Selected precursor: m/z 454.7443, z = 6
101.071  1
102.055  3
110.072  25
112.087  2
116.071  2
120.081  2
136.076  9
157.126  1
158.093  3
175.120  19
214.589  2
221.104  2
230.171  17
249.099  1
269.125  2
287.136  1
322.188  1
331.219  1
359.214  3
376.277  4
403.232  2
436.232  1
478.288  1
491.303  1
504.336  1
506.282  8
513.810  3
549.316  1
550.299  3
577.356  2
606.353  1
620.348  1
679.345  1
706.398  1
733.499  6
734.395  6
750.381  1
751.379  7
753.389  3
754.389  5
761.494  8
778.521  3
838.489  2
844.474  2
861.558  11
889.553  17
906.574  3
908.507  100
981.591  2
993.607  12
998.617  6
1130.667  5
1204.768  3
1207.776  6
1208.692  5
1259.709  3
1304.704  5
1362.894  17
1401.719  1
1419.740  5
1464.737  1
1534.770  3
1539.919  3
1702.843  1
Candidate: [+229.1629]-SSK[+229.1629]QHYN[+0.9840]C[+57.0215]EHSK[+229.1629]INFR
Confidence: 99%
Elemental formula: C110[13C]12H190N31[15N]3O34S
Theoretical neutral mass: 2722.4218 Da
Intensity explained: 44%
Observed mass: 2722.422 Da
Order taken from the database: S1-K3
Assigned peaks:
175.120  y1
322.188  y2
436.232  y3
549.316  y4
906.574  y5
993.607  y6
1130.667  y7
1259.709  y8
1419.740  y9
1534.770  y10
761.494  b3
889.553  b4
513.810  b5++
1304.704  b7
1464.737  b8
158.093  y1-NH3
1401.719  y9-H2O
733.499  a3
861.558  a4
101.071  imm(Q)
102.055  imm(E)
110.072  imm(H)
112.087  imm(R-NH3)
120.081  imm(F)
136.076  imm(Y)
230.171  cleaved tag

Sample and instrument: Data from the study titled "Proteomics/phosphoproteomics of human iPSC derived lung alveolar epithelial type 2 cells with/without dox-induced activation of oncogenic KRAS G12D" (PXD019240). Taxon: Homo sapiens. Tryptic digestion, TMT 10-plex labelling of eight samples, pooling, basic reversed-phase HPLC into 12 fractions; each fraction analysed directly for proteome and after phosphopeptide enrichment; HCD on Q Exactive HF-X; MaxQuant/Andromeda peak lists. Conditions of this sample: strain: iPSC line with NKX2-1 GFP and SFTPC tdTomato reporters; material: iPSC-derived alveolar epithelial type 2 cells; genotype: doxycycline-inducible KRAS G12D in AAVS1; extract: whole proteome; tmt mix: doxycycline vs vehicle. Proteins were digested with trypsin. MS instrument: Q Exactive HF-X. Fragment peaks have been charge-reduced to 1+ wherever their charge could be determined.